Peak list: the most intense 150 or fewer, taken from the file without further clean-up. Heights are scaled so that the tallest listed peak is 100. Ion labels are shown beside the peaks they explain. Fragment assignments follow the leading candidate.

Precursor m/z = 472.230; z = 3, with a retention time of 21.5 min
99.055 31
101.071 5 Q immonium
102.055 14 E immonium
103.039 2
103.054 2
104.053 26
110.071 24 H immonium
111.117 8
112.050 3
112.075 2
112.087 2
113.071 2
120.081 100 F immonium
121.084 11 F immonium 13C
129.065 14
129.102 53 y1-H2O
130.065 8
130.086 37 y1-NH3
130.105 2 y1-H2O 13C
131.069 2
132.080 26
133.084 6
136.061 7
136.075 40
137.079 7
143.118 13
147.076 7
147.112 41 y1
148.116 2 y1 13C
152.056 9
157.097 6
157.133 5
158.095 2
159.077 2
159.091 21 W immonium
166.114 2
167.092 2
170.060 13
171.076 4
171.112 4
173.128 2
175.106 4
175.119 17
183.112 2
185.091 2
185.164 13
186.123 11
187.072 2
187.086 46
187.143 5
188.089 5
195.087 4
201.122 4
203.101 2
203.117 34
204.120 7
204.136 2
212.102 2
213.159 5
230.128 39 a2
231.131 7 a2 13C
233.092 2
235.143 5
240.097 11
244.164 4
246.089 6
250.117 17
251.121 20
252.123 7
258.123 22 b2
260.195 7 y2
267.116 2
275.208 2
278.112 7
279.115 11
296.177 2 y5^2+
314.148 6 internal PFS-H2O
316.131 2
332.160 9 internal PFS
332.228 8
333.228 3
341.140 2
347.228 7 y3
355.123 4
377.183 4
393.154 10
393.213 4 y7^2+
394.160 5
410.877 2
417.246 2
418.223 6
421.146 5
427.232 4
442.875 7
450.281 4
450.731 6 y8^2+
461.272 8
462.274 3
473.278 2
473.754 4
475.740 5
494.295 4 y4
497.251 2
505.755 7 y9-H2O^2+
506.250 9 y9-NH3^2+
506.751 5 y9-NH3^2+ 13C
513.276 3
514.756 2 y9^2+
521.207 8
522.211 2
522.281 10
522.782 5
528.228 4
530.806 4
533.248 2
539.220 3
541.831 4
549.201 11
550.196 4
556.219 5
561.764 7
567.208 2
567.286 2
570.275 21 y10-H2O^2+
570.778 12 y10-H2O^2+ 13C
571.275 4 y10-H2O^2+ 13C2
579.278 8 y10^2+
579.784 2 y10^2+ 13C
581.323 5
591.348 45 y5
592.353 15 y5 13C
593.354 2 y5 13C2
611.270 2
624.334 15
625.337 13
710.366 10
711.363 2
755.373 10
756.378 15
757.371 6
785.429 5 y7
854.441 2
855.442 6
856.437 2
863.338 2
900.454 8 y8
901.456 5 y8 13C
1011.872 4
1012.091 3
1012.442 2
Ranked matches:
1. AWEQDGHPFSIK	99%
PTMs: none
Elemental formula: C65H91N17O19
Bond coverage: 9 of 11
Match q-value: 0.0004
Protein match: STAS domain protein (CCNA_00440, A0A0H3C3R0)
Residues: 55-66
Neutral mass: 1413.668 Da
Order taken from the database: A1-W2, G6-H7

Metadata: The sample analysed here came from Caulobacter vibrioides NA1000. Conditions of this sample: strain: NA1000; material: cells; genotype: wild type; time: exponential phase; medium: PYE; extract: SCX fraction, IMAC phosphopeptide enrichment. Enzymatic digestion was performed using trypsin. MS instrument: Q Exactive | fragmentation: HCD.